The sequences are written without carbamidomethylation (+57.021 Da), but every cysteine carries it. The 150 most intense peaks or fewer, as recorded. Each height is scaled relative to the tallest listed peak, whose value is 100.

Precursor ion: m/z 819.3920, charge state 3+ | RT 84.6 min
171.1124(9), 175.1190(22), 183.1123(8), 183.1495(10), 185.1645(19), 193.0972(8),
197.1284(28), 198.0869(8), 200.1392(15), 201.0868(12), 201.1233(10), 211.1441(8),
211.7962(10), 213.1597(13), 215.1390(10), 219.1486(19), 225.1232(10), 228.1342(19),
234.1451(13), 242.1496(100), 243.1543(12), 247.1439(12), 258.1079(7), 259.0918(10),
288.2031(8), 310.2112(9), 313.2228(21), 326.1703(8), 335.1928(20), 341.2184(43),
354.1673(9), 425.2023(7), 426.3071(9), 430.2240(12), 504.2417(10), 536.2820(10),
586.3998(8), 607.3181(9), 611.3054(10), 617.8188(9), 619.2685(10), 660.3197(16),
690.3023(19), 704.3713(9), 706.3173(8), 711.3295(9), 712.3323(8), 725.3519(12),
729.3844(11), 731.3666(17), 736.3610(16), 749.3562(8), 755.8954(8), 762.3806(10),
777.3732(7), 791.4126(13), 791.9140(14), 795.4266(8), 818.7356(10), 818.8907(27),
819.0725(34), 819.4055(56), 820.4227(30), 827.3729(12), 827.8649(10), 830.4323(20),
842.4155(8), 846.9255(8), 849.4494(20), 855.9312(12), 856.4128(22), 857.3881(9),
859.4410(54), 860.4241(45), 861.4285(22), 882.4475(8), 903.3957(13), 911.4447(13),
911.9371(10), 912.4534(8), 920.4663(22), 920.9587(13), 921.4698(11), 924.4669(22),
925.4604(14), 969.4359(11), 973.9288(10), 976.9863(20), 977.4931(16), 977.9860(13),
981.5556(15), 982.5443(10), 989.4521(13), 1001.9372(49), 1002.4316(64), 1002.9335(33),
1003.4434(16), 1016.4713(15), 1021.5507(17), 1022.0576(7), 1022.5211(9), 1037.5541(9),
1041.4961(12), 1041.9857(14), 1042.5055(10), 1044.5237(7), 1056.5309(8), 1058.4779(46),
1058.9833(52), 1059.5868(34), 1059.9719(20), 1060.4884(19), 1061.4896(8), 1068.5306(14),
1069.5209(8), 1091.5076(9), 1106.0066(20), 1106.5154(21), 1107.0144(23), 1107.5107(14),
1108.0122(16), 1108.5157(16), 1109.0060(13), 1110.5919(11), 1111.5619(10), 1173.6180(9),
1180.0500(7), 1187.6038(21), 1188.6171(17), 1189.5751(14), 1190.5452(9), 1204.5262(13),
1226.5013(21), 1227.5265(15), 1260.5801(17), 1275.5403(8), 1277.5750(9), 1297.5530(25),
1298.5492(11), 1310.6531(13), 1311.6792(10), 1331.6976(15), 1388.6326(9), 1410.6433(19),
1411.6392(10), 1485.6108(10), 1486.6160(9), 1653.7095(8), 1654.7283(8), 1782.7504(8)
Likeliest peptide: no reliable match

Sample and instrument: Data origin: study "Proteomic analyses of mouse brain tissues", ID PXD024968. Species: Mus musculus. Digestion protease: trypsin. The instrument in this experiment was Q Exactive HF; ions were fragmented by HCD.